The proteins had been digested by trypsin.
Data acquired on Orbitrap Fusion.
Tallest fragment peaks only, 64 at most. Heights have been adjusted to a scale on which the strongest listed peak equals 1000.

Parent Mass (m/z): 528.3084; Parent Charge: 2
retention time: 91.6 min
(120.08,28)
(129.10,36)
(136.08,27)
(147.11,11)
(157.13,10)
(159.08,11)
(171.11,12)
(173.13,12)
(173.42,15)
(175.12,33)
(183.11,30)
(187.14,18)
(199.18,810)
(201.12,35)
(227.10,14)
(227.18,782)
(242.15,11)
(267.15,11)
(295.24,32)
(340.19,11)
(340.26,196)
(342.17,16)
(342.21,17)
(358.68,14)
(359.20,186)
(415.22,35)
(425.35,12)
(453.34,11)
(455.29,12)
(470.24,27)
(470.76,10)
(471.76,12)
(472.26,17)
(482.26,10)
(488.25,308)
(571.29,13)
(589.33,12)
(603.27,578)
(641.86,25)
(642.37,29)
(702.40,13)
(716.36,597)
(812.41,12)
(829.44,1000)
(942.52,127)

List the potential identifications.
#1 ILLLDEPSR | 99%

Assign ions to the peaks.
175.12 (y1+); 359.20 (y3+); 488.25 (y4+); 603.27 (y5+); 716.36 (y6+); 358.68 (y6++); 829.44 (y7+); 415.22 (y7++); 942.52 (y8+); 471.76 (y8++); 227.18 (b2+); 340.26 (b3+); 453.34 (b4+); 342.17 (y3-NH3+); 470.24 (y4-H2O+); 812.41 (y7-NH3+); 199.18 (a2+); 425.35 (a4+); 227.10 (int EP); 455.29 (int LLLD)